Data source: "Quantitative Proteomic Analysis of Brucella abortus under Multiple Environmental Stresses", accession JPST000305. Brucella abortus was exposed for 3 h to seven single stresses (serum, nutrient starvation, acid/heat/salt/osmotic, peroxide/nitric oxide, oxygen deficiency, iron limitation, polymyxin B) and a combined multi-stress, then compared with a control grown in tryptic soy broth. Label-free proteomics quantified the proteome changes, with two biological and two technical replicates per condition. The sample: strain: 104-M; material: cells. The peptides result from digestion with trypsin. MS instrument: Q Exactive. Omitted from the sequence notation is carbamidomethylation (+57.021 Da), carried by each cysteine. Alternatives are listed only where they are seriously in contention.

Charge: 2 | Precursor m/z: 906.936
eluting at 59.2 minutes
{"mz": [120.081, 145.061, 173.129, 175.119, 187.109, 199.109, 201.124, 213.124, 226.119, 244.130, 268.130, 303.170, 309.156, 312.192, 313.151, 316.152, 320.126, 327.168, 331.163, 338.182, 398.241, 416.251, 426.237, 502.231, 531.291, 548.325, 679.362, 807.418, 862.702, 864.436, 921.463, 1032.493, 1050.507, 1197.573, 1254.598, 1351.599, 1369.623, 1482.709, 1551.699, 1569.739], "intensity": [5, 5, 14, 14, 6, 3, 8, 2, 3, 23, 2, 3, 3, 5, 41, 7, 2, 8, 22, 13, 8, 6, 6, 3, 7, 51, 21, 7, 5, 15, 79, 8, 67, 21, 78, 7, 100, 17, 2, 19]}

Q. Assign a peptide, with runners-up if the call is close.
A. SGVSIN[Deamidated]GFEGGQMPIYR
Probability: 99%
Alternative assignments: none found

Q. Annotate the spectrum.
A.
  175.119 y1 +R
  338.182 y2 +Y
  548.325 y4 +PI
  679.362 y5 +M
  807.418 y6 +Q
  864.436 y7 +G
  921.463 y8 +G
  1050.507 y9 +E
  1197.573 y10 +F
  1254.598 y11 +G
  1369.623 y12 +N[Deamidated]
  1482.709 y13 +I
  1569.739 y14 +S
  145.061 b2 +SG
  244.130 b3 +V
  331.163 b4 +S
  531.291 y4-NH3
  1032.493 y9-H2O
  226.119 b3-H2O
  313.151 b4-H2O
  426.237 b5-H2O
  303.170 a4
  173.129 int. SI-CO
  187.109 int. VS
  201.124 int. SI
  316.152 int. SIN[Deamidated]
  320.126 int. N[Deamidated]GF
  120.081 imm(F)

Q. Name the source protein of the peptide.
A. Large ribosomal subunit protein uL15 (rplO, Q57CS7), residues 42 to 58.

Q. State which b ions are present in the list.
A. b2, b3 and b4.

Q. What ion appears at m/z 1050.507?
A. The peak at m/z 1050.507 is y9: the last 9 residues (EGGQMPIYR), charge 1+.

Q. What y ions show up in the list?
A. y1, y2, y4, y5, y6, y7, y8, y9, y10, y11, y12, y13 and y14.